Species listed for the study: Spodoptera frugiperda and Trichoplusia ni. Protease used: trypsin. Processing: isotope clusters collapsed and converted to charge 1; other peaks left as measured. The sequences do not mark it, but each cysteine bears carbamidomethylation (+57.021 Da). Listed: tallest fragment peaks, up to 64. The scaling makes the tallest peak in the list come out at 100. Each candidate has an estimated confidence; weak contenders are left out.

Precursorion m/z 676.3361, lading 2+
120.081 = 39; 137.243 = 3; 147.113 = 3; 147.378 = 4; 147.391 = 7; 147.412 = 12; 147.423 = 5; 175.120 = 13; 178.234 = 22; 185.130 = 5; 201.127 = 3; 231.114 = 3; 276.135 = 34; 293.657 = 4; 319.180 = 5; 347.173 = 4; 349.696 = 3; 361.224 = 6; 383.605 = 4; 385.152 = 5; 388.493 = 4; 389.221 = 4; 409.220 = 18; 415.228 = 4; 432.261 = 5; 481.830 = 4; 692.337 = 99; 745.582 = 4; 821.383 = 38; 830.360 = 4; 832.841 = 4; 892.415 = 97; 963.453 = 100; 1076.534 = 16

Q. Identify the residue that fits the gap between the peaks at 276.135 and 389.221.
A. The gap is 113.086, which matches leucine or isoleucine (L/I), residue mass 113.084.

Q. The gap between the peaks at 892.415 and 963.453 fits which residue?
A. Observed difference: 71.038. Matching residue: alanine (A). Residue mass: 71.037.

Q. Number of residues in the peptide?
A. It has 13 residues.

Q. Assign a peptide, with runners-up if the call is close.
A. AGFLAAEPADYAR, probability 0.99

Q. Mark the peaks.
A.
- y9, 963.453
- y6, 692.337
- y8, 892.415
- immonium F, 120.081
- y7, 821.383
- b3, 276.135
- y3, 409.220
- y10, 1076.534
- y1, 175.120
- a4, 361.224
- LA internal, 185.130
- b4, 389.221